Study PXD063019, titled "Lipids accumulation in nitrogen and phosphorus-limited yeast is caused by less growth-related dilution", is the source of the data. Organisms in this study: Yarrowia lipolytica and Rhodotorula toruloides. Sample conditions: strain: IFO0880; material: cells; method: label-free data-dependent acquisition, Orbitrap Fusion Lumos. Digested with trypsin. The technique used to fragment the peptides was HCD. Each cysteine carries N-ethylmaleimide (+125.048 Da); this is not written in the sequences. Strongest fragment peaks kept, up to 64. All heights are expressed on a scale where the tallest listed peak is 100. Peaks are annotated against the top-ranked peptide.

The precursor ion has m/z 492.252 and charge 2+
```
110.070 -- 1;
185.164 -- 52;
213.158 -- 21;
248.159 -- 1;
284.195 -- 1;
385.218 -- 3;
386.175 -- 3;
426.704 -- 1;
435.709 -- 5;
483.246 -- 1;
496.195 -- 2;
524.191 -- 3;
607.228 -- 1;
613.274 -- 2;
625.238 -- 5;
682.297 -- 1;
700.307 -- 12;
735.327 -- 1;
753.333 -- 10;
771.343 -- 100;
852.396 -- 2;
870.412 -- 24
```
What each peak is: [(771.343, "y6"), (185.164, "a2"), (870.412, "y7"), (213.158, "b2"), (700.307, "y5"), (753.333, "y6-H2O"), (435.709, "y7++"), (386.175, "y6++"), (524.191, "ASCH internal"), (385.218, "y3"), (613.274, "y4"), (852.396, "y7-H2O"), (682.297, "y5-H2O"), (110.070, "immonium H"), (284.195, "b3"), (248.159, "y2"), (426.704, "y7-H2O++"), (483.246, "precursor-H2O++")]
Assignment: IVASCHTK
ID confidence: 99%
Calculated mass: 982.4906 Da
Matched intensity: 96%
Precursor neutral mass: 982.489 Da
Residues the ladder does not order: T7-K8